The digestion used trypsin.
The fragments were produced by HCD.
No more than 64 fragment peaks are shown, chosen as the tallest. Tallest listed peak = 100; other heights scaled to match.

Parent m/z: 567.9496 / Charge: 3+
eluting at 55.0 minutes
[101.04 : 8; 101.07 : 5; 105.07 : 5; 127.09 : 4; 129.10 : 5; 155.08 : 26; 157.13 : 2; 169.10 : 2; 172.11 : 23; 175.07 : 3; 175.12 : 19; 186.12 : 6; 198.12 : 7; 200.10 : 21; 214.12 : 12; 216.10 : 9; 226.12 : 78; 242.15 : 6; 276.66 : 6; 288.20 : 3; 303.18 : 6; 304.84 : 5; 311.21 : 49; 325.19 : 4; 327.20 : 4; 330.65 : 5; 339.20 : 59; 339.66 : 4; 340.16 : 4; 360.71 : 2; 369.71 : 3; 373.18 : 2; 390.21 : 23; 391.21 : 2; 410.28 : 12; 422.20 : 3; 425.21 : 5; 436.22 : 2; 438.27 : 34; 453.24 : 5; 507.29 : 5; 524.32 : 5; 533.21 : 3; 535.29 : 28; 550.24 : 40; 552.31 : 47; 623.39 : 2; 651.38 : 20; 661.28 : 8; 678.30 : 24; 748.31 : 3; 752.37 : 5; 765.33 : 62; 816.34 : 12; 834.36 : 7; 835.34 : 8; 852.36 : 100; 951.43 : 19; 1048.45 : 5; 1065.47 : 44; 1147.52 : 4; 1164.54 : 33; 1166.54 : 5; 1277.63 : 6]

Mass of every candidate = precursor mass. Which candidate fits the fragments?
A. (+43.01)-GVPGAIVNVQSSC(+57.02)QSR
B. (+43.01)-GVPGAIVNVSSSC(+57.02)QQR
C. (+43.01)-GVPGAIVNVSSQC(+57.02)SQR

(C)

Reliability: very high, 99%
Matched peaks: {"101.04": "b1", "101.07": "imm Q", "127.09": "internal-PG-CO", "155.08": "internal-PG", "172.11": "a2", "175.07": "internal-SS", "175.12": "y1", "186.12": "internal-VN-CO", "200.10": "b2", "214.12": "internal-VN", "216.10": "internal-SQ", "226.12": "internal-PGA", "242.15": "internal-GAI", "303.18": "y2", "325.19": "internal-VPGA", "327.20": "internal-IVN", "330.65": "y5-H2O 2+", "339.20": "internal-PGAI", "339.66": "y5 2+", "373.18": "y3-NH3", "390.21": "y3", "425.21": "b5", "438.27": "internal-PGAIV", "533.21": "y4-NH3", "550.24": "y4", "552.31": "internal-PGAIVN", "661.28": "y5-NH3", "678.30": "y5", "748.31": "y6-NH3", "765.33": "y6", "834.36": "y7-H2O", "835.34": "y7-NH3", "852.36": "y7", "951.43": "y8", "1048.45": "y9-NH3", "1065.47": "y9", "1147.52": "y10-NH3", "1164.54": "y10", "1277.63": "y11"}